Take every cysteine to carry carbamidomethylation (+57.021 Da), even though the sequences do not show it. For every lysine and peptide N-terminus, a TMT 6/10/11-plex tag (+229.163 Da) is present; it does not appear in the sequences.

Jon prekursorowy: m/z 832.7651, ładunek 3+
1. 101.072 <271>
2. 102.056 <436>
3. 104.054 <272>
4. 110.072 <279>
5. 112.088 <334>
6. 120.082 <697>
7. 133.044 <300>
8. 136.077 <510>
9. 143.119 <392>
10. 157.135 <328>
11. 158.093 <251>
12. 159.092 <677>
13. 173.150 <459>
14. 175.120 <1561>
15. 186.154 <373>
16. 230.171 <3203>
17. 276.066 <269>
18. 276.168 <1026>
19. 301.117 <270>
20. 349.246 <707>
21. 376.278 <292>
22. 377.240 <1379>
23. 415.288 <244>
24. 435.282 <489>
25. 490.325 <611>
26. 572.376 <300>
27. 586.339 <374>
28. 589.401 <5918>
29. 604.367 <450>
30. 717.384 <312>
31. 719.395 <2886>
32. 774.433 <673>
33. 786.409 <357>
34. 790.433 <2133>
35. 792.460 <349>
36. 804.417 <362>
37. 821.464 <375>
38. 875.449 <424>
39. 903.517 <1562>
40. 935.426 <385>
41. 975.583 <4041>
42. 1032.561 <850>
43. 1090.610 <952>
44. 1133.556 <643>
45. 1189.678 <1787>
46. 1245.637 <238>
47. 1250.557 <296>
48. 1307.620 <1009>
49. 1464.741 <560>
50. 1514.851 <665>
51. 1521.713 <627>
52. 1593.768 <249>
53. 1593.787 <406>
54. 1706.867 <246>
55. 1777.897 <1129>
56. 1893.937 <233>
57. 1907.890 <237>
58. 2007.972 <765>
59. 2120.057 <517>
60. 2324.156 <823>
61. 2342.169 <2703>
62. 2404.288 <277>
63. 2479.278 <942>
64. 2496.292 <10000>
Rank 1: FLNDAIECDVDAISDGKR (0.50); FLNDAIECDVDALSDGKR (0.50)
Mass alone cannot separate the I and L versions.
Precursor neutral mass: 2495.273 Da
Interpreted peaks, taking the likeliest candidate: 2496.292 = precursor+, 589.401 = y3+, 975.583 = y7+, 230.171 = cleaved tag, 719.395 = b4+, 790.433 = b5+, 1189.678 = y9+, 903.517 = b6+, 175.120 = y1+, 377.240 = b1+, 1777.897 = y14+, 1307.620 = b9+, 1090.610 = y8+, 1032.561 = b7+, 349.246 = a1+, 120.082 = imm(F), 774.433 = y5-NH3+, 1521.713 = b11+, 490.325 = b2+, 1464.741 = y11+, 2120.057 = y17+, 604.367 = b3+, 102.056 = imm(E), 586.339 = y9-H2O++, 112.088 = imm(R-NH3), 133.044 = imm(C(cam)), 572.376 = y3-NH3+, 301.117 = internal NDA, 276.066 = internal CD, 158.093 = y1-NH3+, 1593.768 = y12+, 1706.867 = y13+, 415.288 = internal GK, 1907.890 = b15+

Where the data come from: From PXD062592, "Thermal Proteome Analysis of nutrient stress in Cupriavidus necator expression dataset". The sample was obtained from Cupriavidus necator H16. Experimental condition: strain: H16; material: cells. The peptides come from proteins digested with trypsin. The instrument used was Q Exactive. Note that fragments of known charge are reported as if singly charged.